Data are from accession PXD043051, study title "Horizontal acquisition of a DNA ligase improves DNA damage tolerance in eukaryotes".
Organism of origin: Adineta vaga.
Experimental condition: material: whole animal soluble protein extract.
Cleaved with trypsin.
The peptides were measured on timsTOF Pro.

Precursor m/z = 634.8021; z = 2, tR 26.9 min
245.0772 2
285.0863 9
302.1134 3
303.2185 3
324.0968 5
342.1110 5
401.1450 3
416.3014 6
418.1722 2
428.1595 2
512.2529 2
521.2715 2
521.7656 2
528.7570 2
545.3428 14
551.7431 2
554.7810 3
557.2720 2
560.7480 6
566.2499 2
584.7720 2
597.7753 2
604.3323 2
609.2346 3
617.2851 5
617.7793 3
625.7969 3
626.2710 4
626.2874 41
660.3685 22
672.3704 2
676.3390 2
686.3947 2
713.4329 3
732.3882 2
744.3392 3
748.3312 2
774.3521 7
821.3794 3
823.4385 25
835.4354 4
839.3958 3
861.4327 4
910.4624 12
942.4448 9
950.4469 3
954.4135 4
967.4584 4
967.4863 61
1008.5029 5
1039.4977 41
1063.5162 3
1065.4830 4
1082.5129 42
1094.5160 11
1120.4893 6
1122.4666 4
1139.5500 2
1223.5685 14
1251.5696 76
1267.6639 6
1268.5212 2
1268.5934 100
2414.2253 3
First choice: WDGSYDEIRK (confident)
Modified residues: none | Precursor mass error: +5.0 ppm | Share of listed intensity explained: 54% | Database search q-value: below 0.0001 | Observed mass: 1267.590 Da | Stretches of unproven order: R9-K10
Matched peaks: 302.1134 [b2]; 303.2185 [y2]; 416.3014 [y3]; 428.1595 [b4-H2O]; 545.3428 [y4]; 609.2346 [b5]; 625.7969 [parent-H2O++]; 626.2874 [parent-NH3++]; 660.3685 [y5]; 823.4385 [y6]; 910.4624 [y7]; 950.4469 [y8-NH3]; 967.4863 [y8]; 1065.4830 [y9-NH3]; 1082.5129 [y9]; 1268.5934 [parent]